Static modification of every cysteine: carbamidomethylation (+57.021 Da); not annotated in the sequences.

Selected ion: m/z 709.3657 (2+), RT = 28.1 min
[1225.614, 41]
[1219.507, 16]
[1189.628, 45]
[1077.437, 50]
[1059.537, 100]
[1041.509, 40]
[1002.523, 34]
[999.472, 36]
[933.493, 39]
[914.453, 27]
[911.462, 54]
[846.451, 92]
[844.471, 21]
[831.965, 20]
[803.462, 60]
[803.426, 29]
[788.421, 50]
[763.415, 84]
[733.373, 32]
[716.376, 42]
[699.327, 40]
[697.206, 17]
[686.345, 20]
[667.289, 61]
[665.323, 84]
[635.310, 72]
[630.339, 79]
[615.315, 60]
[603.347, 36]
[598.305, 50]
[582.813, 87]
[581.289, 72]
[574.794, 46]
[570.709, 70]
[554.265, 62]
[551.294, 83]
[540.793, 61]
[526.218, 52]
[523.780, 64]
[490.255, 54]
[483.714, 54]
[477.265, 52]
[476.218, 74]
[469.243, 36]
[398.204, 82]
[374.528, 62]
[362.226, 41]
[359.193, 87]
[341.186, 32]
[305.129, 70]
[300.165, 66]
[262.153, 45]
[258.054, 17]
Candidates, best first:
  ASLSGAQAQ[+0.9840]LEVSR, 99%
Molecular formula: C58H100N18O23; Theoretical neutral mass: 1416.7209 Da; Precursor error: -2.8 ppm; Intensity explained: 29%; Protein match: Type I secretion outer membrane protein rsaFb (rsaFb, A0A0H3C7S5); Organism: Caulobacter vibrioides; Measured neutral mass: 1416.717 Da; Order taken from the database: A1-S2, L3-S4, A6-Q7, E11-V12, S13-R14
Peak annotations:
[1225.614, 41] <b13-H2O>
[1219.507, 16] <unassigned>
[1189.628, 45] <unassigned>
[1077.437, 50] <unassigned>
[1059.537, 100] <y10>
[1041.509, 40] <unassigned>
[1002.523, 34] <y9>
[999.472, 36] <unassigned>
[933.493, 39] <unassigned>
[914.453, 27] <y8-NH3>
[911.462, 54] <b10-NH3>
[846.451, 92] <unassigned>
[844.471, 21] <unassigned>
[831.965, 20] <unassigned>
[803.462, 60] <unassigned>
[803.426, 29] <y7>
[788.421, 50] <unassigned>
[763.415, 84] <unassigned>
[733.373, 32] <unassigned>
[716.376, 42] <unassigned>
[699.327, 40] <unassigned>
[697.206, 17] <unassigned>
[686.345, 20] <b8>
[667.289, 61] <unassigned>
[665.323, 84] <unassigned>
[635.310, 72] <unassigned>
[630.339, 79] <y12²⁺>
[615.315, 60] <b7>
[603.347, 36] <y5>
[598.305, 50] <unassigned>
[582.813, 87] <unassigned>
[581.289, 72] <unassigned>
[574.794, 46] <unassigned>
[570.709, 70] <unassigned>
[554.265, 62] <unassigned>
[551.294, 83] <unassigned>
[540.793, 61] <unassigned>
[526.218, 52] <unassigned>
[523.780, 64] <unassigned>
[490.255, 54] <y4>
[483.714, 54] <unassigned>
[477.265, 52] <unassigned>
[476.218, 74] <unassigned>
[469.243, 36] <b6-H2O>
[398.204, 82] <b5-H2O>
[374.528, 62] <unassigned>
[362.226, 41] <unassigned>
[359.193, 87] <b4>
[341.186, 32] <b4-H2O>
[305.129, 70] <unassigned>
[300.165, 66] <unassigned>
[262.153, 45] <y2>
[258.054, 17] <unassigned>

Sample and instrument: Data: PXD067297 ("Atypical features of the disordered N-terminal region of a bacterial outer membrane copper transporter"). In terms of species, the sample is from Caulobacter vibrioides NA1000. The sample: strain: NA1000; medium: PYE. The peptides come from proteins digested with trypsin. The peptides were measured on timsTOF Pro.